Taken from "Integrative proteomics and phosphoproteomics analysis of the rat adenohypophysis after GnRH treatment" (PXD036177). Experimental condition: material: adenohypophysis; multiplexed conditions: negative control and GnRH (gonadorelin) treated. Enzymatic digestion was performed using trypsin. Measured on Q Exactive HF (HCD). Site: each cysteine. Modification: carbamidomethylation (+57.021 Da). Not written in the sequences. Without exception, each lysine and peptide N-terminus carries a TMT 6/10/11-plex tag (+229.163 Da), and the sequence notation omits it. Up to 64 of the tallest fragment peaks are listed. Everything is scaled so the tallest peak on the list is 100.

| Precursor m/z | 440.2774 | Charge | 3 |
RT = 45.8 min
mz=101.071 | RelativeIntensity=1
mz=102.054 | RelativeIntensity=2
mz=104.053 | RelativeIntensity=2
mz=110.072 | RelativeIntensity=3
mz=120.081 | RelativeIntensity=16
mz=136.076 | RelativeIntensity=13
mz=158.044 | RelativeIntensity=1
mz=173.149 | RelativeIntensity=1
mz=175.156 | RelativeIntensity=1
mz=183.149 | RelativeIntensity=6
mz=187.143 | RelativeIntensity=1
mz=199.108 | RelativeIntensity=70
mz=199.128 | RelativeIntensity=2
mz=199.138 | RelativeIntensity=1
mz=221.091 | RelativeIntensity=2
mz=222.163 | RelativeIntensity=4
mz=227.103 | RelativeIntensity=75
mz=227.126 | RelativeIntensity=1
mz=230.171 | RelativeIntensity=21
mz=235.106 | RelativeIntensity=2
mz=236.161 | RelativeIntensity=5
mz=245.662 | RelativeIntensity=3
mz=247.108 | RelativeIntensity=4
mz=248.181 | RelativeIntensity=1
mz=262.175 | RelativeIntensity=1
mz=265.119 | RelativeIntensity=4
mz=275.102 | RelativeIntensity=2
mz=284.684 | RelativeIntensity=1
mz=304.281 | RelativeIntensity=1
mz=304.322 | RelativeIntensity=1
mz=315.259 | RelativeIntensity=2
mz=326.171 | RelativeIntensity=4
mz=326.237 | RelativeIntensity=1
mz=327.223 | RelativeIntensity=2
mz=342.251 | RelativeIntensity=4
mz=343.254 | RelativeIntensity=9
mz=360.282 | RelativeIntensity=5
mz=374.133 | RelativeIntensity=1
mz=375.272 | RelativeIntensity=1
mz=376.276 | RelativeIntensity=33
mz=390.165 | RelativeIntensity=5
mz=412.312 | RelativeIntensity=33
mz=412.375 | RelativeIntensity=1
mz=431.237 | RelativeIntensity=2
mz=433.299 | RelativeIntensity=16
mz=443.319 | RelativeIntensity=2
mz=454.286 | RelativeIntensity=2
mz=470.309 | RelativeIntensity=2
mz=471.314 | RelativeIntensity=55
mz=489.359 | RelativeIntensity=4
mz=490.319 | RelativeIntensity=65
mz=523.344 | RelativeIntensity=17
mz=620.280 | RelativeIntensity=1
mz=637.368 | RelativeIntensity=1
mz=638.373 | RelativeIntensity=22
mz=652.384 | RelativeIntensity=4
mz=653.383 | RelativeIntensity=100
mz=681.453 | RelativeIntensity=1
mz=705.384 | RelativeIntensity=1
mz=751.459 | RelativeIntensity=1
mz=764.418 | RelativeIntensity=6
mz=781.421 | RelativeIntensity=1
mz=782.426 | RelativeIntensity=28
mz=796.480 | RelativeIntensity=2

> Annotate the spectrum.
376.276 y1, 523.344 y2, 262.175 y2++, 638.373 y3, 751.459 y4, 343.254 b1, 471.314 b2, 681.453 b4, 796.480 b5, 454.286 b2-NH3, 315.259 a1, 443.319 a2, 326.171 PLD internal, 101.071 Imm-Q, 120.081 Imm-F, 230.171 cleaved tag

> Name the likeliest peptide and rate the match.
1. LQPLDFK (0.99)

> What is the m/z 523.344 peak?
m/z 523.344 is assigned as y2, that is, the last 2 residues (FK), charge 1+.

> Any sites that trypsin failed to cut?
No missed cleavages.

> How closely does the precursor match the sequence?
The error is +3.1 ppm, given a calculated m/z of 440.2760.